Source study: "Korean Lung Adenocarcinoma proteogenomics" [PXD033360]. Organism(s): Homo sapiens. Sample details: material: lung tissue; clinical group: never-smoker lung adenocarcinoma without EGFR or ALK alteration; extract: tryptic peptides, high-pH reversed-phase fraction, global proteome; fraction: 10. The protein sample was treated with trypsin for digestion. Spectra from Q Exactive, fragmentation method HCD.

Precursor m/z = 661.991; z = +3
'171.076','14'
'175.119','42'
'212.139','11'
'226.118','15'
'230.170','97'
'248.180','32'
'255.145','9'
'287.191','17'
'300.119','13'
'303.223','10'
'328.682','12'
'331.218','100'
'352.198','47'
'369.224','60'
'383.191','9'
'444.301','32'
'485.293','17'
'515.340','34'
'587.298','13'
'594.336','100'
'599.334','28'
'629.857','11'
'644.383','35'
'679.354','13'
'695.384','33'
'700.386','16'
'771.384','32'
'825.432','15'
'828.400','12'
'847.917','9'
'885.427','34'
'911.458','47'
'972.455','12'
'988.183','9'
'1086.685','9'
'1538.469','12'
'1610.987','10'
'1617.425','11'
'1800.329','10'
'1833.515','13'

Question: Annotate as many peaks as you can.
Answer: 175.119 -> y1 +R, 369.224 -> y3 +PP, 594.336 -> y5 +PQ, 695.384 -> y6 +T, 911.458 -> y8 +SE, 331.218 -> b1 +(+229.16)-T, 485.293 -> b3 +PG, 599.334 -> b4 +N, 771.384 -> b6 +GD, 828.400 -> b7 +G, 885.427 -> b8 +G, 972.455 -> b9 +S, 255.145 -> y2-NH3, 352.198 -> y3-NH3, 303.223 -> a1, 226.118 -> internal PQ, 230.170 -> cleaved tag

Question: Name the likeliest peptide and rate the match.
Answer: (+229.16)-TPGNGDGGSTSETPQPPR
Conf.: high